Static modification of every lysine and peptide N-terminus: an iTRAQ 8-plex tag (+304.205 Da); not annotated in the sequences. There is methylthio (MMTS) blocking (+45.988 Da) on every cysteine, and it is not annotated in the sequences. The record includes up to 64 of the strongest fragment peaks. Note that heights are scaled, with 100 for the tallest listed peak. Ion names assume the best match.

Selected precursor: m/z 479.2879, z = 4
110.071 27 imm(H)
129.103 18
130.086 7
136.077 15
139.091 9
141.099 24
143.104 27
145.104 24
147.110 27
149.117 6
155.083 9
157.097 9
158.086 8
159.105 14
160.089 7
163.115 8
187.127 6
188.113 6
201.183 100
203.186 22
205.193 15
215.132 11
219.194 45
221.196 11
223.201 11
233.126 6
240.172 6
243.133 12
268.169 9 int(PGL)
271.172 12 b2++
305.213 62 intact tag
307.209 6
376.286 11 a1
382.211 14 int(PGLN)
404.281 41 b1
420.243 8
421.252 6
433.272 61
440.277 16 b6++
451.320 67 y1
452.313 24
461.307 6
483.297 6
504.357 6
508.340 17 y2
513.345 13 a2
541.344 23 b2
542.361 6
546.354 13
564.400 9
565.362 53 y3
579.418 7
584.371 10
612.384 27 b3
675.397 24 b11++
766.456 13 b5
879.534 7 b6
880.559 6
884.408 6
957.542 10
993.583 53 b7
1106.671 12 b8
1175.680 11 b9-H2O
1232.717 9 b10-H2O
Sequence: VHAPGLNLSGVGGK
Estimated confidence: very strong, 99%
Alternatives: -
Modifications: only the fixed ones; Precursor mass error: -4.3 ppm; Bonds covered: 10 of 13; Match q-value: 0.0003; Protein's organism: Homo sapiens; Neutral mass: 1913.122 Da; Residues the ladder does not order: P4-G5, S9-V11

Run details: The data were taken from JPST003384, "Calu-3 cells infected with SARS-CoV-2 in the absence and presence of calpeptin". organism=Homo sapiens. Experimental condition: strain: Calu-3; material: cells. The enzyme used for digestion was trypsin. The spectra were recorded on TripleTOF 5600.